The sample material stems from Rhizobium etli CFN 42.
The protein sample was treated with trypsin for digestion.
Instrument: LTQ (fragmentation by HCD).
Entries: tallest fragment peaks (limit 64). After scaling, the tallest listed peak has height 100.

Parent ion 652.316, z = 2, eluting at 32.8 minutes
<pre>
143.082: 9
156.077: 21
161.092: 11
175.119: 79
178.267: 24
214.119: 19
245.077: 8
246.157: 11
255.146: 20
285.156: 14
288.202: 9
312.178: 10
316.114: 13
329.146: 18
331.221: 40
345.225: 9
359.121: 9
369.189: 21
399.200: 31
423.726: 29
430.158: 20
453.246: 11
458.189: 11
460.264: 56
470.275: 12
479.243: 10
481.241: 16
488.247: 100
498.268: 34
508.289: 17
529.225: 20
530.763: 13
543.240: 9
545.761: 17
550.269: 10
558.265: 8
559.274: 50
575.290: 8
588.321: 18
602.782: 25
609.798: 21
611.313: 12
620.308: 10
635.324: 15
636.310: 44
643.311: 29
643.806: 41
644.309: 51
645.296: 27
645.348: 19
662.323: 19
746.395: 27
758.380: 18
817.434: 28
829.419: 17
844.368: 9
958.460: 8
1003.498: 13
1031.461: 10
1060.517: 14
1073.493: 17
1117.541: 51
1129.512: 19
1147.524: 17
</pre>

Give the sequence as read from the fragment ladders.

From precursor m/z 652.316 and charge 2+, the neutral mass comes to 1302.617 Da.

Take water plus a proton (19.018) as the start and read the y series from the C-terminus:
y1 175.119: +156.101 = R
y2 331.221: +156.102 = R
y3 460.264: +129.043 = E
y4 575.290: +115.026 = D
y5 662.323: +87.033 = S
The last y ion falls 641.30 short of MH+, which corresponds to residues left unassigned

b ions, from the N-terminus, starting at a proton (1.007):
b2 214.119: +213.112 = perhaps G + R, or N + V (order unknown)
b3 329.146: +115.027 = D
b4 458.189: +129.043 = E
b5 529.225: +71.036 = A
b(n) 844.368: +315.143 = residues left unassigned
b(n) 1129.512: +285.144 = perhaps E + R, or V + W (order unknown)
Interval from the last b ion to the full peptide (MH+ less H2O): 156.10 = R

Across the two ladders, b 529.225 to the complement of y 662.323: 113.08 = L/I

So far the sequence reads <213.112>DEALSDERR, with masses in place of the unread parts. L is written for L/I.

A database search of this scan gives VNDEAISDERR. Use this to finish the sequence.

- VN: calculated 213.111, observed 213.112
Calculated mass 1302.616 Da; observed 1302.617 Da.

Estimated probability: 99%
Peak annotations: {"y1": 175.12, "y2": 331.22, "y3": 460.26, "y4": 575.29, "y5": 662.32, "y7++": 423.73, "y8++": 488.25, "y9++": 545.76, "y10++": 602.78, "b2": 214.12, "b3": 329.15, "b4": 458.19, "b5": 529.23, "b8": 844.37, "b10": 1129.51, "y4-NH3": 558.27, "y5-H2O": 644.31, "y5-NH3": 645.30, "y6-NH3": 758.38, "y7-NH3": 829.42, "y8-NH3": 958.46, "y8-H2O++": 479.24, "y9-NH3": 1073.49, "prec-H2O++": 643.31, "prec-NH3++": 643.81, "int. DE": 245.08, "int. DEA": 316.11, "int. NDE": 359.12, "int. NDEA": 430.16}